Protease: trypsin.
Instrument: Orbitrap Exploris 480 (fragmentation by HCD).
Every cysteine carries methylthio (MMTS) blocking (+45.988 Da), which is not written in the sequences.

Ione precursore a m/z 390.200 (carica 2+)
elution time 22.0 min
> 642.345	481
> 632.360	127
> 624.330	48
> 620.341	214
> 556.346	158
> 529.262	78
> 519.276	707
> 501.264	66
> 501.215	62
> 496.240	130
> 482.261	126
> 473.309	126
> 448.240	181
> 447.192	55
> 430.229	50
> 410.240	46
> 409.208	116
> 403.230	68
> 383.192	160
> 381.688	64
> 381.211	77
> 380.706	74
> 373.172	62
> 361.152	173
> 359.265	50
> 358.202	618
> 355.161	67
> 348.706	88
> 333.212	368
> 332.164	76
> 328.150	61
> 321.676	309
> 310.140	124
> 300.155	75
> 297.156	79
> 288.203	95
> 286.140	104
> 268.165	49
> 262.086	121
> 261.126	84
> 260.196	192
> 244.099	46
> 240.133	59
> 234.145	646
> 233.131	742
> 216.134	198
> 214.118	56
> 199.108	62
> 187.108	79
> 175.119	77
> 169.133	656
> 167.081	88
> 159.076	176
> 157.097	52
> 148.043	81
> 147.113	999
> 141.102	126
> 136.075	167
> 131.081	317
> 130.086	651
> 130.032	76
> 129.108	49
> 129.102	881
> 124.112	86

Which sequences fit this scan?
  M[Oxidation]IADVSK: 99%

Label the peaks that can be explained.
129.102 y1-H2O | 130.086 y1-NH3 | 147.113 y1 | 187.108 int VS | 216.134 y2-H2O | 233.131 a2 | 234.145 y2 | 261.126 b2 | 268.165 b3-CH4SO | 286.140 int ADV | 300.155 int IAD | 332.164 b3 | 333.212 y3 | 358.202 p-CH4SO(2+) | 373.172 int ADVS | 381.688 p-NH3(2+) | 383.192 b4-CH4SO | 430.229 y4-H2O | 447.192 b4 | 448.240 y4 | 482.261 b5-CH4SO | 501.264 y5-H2O | 519.276 y5 | 632.360 y6

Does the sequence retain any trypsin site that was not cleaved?
None.

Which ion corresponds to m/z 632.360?
m/z: 632.360 | Ion: y6 | Description: the last 6 residues (IADVSK), charge 1+

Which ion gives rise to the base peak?
Assignment for m/z 147.113: y1, i.e. the last residue (K), charge 1+.

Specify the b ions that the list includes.
b2, b3 and b4.